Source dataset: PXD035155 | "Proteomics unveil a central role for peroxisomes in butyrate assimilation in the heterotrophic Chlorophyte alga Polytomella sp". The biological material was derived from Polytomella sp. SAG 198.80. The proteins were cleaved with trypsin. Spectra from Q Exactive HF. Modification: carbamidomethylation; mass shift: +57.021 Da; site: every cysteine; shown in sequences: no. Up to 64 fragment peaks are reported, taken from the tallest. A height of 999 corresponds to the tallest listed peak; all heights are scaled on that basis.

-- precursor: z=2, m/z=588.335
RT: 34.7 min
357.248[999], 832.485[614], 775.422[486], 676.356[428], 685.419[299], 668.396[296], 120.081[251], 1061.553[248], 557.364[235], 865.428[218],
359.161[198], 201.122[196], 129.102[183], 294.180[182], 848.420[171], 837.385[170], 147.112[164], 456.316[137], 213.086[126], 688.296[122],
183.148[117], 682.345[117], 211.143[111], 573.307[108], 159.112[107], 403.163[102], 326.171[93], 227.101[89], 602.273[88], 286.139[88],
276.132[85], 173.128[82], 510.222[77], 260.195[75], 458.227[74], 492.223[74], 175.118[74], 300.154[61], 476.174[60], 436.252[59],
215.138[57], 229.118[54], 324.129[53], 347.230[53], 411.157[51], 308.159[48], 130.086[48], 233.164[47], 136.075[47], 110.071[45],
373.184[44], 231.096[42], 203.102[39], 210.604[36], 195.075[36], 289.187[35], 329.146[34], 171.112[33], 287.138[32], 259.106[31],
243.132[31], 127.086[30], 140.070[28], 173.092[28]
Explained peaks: 147.112 = y1 +K, 260.195 = y2 +I, 357.248 = y3 +P, 456.316 = y4 +V, 557.364 = y5 +T, 685.419 = y6 +Q, 832.485 = y7 +F, 231.096 = b2 +ET, 129.102 = y1-H2O, 130.086 = y1-NH3, 668.396 = y6-NH3, 213.086 = b2-H2O, 326.171 = b3-H2O, 602.273 = b5-NH3, 203.102 = a2, 173.128 = internal TV-CO, 183.148 = internal PI-CO, 201.122 = internal TV, 211.143 = internal PI, 215.138 = internal TL, 276.132 = internal FQ, 120.081 = immonium F
Suggested sequence: ETLFQTVPIK 99%
Mods: none | Formula: C55H90N12O16 | Theoretical neutral mass: 1174.6598 Da | Matched intensity: 51% | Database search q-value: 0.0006 | Protein: Glutamate--cysteine ligase (PPAR00522_LOCUS14924, A0A7S0V987) | Residues whose order the peaks leave open: E1-T2